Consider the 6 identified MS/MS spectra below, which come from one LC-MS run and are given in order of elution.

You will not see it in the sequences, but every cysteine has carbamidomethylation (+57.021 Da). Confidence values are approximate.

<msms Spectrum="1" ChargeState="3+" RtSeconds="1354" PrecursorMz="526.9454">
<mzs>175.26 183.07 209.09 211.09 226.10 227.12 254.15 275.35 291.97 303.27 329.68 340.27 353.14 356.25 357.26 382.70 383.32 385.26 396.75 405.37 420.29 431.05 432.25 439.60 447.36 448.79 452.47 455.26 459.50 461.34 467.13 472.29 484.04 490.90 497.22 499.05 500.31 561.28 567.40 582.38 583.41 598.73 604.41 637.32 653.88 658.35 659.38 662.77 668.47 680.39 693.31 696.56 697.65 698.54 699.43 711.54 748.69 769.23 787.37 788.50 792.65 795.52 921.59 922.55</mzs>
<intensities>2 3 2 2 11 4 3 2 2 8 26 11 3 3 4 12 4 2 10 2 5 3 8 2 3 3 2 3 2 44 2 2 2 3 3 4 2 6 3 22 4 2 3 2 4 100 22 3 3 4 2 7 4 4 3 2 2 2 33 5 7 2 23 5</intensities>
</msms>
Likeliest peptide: VTRPQPLEPEEQR
Confidence: very high
Monoisotopic mass: 1577.8162 Da; Precursor error: -1.1 ppm
Matched peaks:
- y5, 658.35
- b8^2+, 461.34
- y6, 787.37
- y5^2+, 329.68
- b8, 921.59
- b5, 582.38
- y5 isotope, 659.38
- b6^2+ or b3-17, 340.27
- b7^2+, 396.75
- y2, 303.27
- y3, 432.25
- b7, 792.65
- y4, 561.28
- b8 isotope, 922.55
- y6 isotope, 788.50
- b5 isotope, 583.41
- b3, 357.26

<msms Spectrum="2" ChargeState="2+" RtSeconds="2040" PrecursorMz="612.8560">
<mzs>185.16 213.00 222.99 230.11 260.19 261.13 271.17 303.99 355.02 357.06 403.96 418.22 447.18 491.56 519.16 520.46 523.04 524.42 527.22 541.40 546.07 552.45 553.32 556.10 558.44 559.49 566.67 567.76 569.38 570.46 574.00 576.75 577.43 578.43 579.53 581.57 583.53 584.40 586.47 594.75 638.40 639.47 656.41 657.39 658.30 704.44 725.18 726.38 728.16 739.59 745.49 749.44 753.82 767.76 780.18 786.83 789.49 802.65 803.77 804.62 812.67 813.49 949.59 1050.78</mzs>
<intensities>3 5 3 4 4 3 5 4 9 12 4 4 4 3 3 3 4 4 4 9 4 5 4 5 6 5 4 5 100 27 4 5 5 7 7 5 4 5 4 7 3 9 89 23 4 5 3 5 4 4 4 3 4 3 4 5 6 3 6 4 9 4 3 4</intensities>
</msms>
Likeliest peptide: RGVVEDPALIR
Confidence: high
Monoisotopic mass: 1223.6986 Da; Precursor error: -1.0 ppm
Matched peaks:
- y5, 569.38
- b6, 656.41
- y5 isotope, 570.46
- b6 isotope, 657.39
- b6-17, 639.47
- b5, 541.40
- y5-17, 552.45
- b5-17, 524.42
- b6-18, 638.40

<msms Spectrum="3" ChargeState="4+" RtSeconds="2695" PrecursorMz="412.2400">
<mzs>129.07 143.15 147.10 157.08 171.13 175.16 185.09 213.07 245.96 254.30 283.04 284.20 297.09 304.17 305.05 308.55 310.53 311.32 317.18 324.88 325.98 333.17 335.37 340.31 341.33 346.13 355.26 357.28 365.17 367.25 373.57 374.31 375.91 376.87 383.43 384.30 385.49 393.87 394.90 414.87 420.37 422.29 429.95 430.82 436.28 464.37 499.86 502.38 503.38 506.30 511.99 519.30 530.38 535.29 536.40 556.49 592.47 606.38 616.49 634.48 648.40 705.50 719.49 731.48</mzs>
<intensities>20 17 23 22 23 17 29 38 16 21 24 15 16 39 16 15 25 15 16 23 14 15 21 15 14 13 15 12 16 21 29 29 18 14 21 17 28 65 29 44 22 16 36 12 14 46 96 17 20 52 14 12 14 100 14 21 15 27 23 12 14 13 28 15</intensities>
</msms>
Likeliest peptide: LNHVAIAVPDLEKAR
Confidence: very high
Monoisotopic mass: 1644.9311 Da; Precursor error: -0.1 ppm
Matched peaks:
- b5, 535.29
- y9^2+, 499.86
- b4 or y8^2+, 464.37
- y7^2+, 414.87
- y3, 374.31
- b7, 719.49
- b6^2+, 324.88
- y5, 616.49
- y10^2+, 556.49
- y4, 503.38
- y1, 175.16
- b3, 365.17
- y6, 731.48
- b5 isotope, 536.40
- b6, 648.40

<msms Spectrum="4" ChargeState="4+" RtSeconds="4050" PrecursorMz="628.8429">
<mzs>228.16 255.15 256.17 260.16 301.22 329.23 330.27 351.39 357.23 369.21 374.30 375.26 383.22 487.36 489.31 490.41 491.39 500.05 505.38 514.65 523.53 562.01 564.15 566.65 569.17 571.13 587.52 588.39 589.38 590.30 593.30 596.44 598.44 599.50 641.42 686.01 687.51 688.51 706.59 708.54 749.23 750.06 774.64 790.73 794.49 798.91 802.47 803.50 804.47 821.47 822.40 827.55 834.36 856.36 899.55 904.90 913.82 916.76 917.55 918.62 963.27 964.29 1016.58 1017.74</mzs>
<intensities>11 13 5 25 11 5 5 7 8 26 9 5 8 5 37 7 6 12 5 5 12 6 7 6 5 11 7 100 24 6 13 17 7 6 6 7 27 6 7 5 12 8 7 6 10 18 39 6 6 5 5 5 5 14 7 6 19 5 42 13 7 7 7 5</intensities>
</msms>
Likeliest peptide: IIRPFFLKHESQVDDVVNDLK
Confidence: very high
Monoisotopic mass: 2511.3486 Da; Precursor error: -2.4 ppm
Matched peaks:
- y5, 588.39
- y8, 917.55
- y7, 802.47
- y4, 489.31
- y6, 687.51
- y2, 260.16
- y5 isotope, 589.38
- b15^2+, 913.82
- b13^2+, 798.91
- b14^2+, 856.36
- y8 isotope, 918.62
- b12^2+ or y13^2+, 749.23
- b14^3+, 571.13
- y3-18, 357.23
- b3, 383.22
- y4 isotope, 490.41
- b6, 774.64
- y9, 1016.58
- y8-18, 899.55
- y6 isotope, 688.51
- y7 isotope, 803.50
- b10^2+, 641.42
- y9 isotope, 1017.74

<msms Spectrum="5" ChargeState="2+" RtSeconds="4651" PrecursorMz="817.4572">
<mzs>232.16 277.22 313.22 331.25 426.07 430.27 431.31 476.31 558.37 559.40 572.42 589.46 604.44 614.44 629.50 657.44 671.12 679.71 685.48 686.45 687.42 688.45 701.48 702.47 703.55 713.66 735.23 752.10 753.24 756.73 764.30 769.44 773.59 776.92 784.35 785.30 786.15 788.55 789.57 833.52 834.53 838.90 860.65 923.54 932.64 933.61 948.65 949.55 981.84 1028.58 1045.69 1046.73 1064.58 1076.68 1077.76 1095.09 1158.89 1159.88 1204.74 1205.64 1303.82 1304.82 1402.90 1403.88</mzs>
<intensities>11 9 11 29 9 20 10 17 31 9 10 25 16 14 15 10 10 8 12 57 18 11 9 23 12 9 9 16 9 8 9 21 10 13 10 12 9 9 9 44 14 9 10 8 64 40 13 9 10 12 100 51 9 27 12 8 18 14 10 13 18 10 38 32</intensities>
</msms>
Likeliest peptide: YLAQIIVM(ox)GAQVVGR
Confidence: very high
Monoisotopic mass: 1632.9021 Da; Precursor error: -1.4 ppm
Matched peaks:
- y10, 1045.69
- y9, 932.64
- y7, 686.45
- y10 isotope, 1046.73
- y8, 833.52
- y9 isotope, 933.61
- b13, 1402.90
- b13 isotope, 1403.88
- y5, 558.37
- y3, 331.25
- b10, 1076.68
- b5, 589.46
- b6, 702.47
- y4, 430.27
- b12, 1303.82
- y11, 1158.89
- y7 isotope, 687.42
- b4, 476.31
- y6, 629.50
- y11 isotope, 1159.88
- y8 isotope, 834.53
- b8, 948.65
- b6-17, 685.48
- b10 isotope, 1077.76
- b6 isotope, 703.55
- y3-18, 313.22
- y2, 232.16
- b5-17, 572.42
- b12 isotope, 1304.82
- a7, 773.59
- b11, 1204.74
- b2, 277.22
- b8 isotope, 949.55
- y5 isotope, 559.40
- y13^2+, 679.71

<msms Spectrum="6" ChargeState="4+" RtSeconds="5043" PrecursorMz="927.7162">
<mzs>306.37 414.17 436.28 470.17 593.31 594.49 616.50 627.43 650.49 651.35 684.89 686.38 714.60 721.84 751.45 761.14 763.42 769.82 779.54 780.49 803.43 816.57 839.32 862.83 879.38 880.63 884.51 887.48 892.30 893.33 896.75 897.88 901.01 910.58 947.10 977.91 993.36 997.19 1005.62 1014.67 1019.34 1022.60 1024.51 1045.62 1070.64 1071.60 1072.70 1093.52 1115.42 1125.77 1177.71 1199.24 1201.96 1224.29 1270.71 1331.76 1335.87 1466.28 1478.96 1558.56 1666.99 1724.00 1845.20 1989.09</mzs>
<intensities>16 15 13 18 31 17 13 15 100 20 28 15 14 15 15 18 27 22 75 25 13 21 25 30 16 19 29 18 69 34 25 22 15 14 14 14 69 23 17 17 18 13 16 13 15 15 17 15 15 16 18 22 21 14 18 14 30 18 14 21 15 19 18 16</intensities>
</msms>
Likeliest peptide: LPEEWSQWLSHSGWPGYVRPLPAAAIEGPAYSR
Confidence: high
Monoisotopic mass: 3706.8321 Da; Precursor error: +1.0 ppm
Matched peaks:
- y6, 650.49
- y7, 779.54
- y19^2+, 993.36
- b23^3+ or y8, 892.30
- y5, 593.31
- b14^2+, 862.83
- y7 isotope, 780.49
- y32^3+, 1199.24
- b13^2+, 769.82
- b28^2+, 1558.56
- y6 isotope, 651.35
- b14 or b31^2+, 1724.00
- a5, 627.43
- b18^2+, 1070.64
- y26^3+, 947.10

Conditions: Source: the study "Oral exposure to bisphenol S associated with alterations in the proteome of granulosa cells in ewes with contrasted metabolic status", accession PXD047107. Biological source: Ovis aries. The study examines how chronic oral bisphenol S exposure (0 or 50 µg/kg/day) affects the granulosa cell proteome of ewes on restricted or well-fed diets, in a 2x2 design with 4 pooled biological replicates per group. The sample: strain: Ile-de-France; material: granulosa cells from preovulatory follicles; fraction: gel band 4. The digest was prepared with trypsin. Data acquired on LTQ Orbitrap Velos. Fragment tolerance: 0.5 m/z.